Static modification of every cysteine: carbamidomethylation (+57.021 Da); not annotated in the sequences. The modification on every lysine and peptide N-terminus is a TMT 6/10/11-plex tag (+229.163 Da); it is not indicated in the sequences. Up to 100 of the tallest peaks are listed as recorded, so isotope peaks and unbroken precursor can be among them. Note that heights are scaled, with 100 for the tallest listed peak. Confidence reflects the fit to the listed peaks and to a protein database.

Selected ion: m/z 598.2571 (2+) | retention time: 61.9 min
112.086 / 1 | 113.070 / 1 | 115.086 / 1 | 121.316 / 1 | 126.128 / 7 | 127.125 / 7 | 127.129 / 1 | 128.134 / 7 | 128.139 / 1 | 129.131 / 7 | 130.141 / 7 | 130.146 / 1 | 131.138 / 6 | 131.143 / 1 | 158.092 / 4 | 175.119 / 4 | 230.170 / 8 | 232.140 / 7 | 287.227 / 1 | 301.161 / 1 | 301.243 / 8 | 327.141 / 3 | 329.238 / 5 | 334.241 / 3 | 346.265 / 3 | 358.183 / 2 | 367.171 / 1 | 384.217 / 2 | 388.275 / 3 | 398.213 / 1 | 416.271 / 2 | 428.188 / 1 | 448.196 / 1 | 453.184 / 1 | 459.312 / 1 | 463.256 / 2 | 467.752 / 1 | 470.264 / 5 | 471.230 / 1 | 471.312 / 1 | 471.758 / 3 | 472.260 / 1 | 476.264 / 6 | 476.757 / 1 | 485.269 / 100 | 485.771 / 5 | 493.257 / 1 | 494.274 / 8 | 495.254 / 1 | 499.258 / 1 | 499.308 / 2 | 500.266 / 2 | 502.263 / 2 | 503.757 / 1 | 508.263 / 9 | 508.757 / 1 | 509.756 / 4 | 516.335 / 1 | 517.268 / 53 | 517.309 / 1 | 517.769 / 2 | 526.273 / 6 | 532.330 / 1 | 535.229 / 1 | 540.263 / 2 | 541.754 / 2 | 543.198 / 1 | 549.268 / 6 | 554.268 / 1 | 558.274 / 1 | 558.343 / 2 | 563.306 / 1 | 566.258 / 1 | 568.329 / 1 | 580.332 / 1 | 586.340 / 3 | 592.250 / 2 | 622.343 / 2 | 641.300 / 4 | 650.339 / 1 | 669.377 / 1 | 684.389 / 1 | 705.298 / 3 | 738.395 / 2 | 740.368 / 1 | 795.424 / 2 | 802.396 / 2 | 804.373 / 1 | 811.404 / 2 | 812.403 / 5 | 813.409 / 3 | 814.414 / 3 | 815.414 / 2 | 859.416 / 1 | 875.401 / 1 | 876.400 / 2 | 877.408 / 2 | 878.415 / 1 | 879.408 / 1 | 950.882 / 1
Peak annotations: 175.119 is y1, 232.140 is y2, 329.238 is b1, 416.271 is b2, 563.306 is b3, 650.339 is b4, 158.092 is y1-NH3, 301.161 is y3-H3PO4, 448.196 is y4-H3PO4, 535.229 is y5-H3PO4, 499.308 is b3-CH4SO, 586.340 is b4-CH4SO, 301.243 is a1, 388.275 is a2, 622.343 is a4, 549.268 is prec-H3PO4^2, 566.258 is prec-CH4SO^2, 112.086 is imm R-NH3, 230.170 is tag ion, 126.128 is tag reporter, 127.125 is tag reporter, 127.129 is tag reporter, 128.134 is tag reporter, 128.139 is tag reporter, 129.131 is tag reporter, 130.141 is tag reporter, 130.146 is tag reporter, 131.138 is tag reporter, 131.143 is tag reporter
Likeliest peptide: VSM(ox)SM(ox)S(ph)GR
How sure: 0.90
Modified residues: oxidation on M3, oxidation on M5 and phosphorylation on S6
Chemical formula: C40[13C]4H80N12[15N]O19PS2
Monoisotopic mass: 1194.4977 Da
Mass error: +1.6 ppm
Explained intensity: 27%
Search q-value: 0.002
Organism: Chlamydomonas reinhardtii
Precursor neutral mass: 1194.500 Da
Residues the ladder does not order: M5-S6

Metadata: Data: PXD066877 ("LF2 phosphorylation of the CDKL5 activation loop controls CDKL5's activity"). Sample from Chlamydomonas reinhardtii. Sample details: method: TMT 6-plex, Q Exactive Plus. Proteins were digested with trypsin. Fragmentation = HCD.